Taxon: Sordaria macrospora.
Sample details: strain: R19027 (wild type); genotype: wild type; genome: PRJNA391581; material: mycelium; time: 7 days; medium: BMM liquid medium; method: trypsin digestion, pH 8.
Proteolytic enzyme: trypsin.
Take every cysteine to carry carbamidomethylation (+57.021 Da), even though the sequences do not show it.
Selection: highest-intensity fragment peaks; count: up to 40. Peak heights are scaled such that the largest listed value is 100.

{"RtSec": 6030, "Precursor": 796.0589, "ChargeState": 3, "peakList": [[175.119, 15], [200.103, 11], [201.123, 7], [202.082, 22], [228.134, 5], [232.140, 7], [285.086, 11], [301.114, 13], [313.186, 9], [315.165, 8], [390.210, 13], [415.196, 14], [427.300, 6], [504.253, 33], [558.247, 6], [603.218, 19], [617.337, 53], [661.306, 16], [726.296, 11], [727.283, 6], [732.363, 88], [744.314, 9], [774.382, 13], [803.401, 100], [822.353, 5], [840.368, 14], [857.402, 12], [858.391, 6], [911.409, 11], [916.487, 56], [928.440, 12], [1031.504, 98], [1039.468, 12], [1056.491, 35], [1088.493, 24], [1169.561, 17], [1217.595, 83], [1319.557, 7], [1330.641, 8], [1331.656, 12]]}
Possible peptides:
  SNLNEDALAQIWDLADINSAGR - 99%
PTMs: none; Monoisotopic mass: 2385.1561 Da; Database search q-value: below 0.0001; Protein: EDE1 protein (SMACR_08160, A0A8S8ZCT8); Residues: 335-356; Species: Sordaria macrospora; Cleavage: one end was not made by the enzyme; Residues whose order the peaks leave open: S1-N2, N4-E5, D6-A7, S19-A20
Fragment ions: 175.119 is y1, 200.103 is int AQ, 202.082 is b2, 228.134 is int NL, 232.140 is y2, 313.186 is int LAQ, 315.165 is b3, 390.210 is y4, 415.196 is int IWD, 504.253 is y5, 558.247 is b5, 617.337 is y6, 726.296 is b7-H2O, 727.283 is b7-NH3, 732.363 is y7, 744.314 is b7, 803.401 is y8, 840.368 is b8-NH3, 857.402 is b8, 911.409 is b9-NH3, 916.487 is y9, 928.440 is b9, 1031.504 is y10, 1039.468 is b10-NH3, 1056.491 is b10, 1169.561 is b11, 1217.595 is y11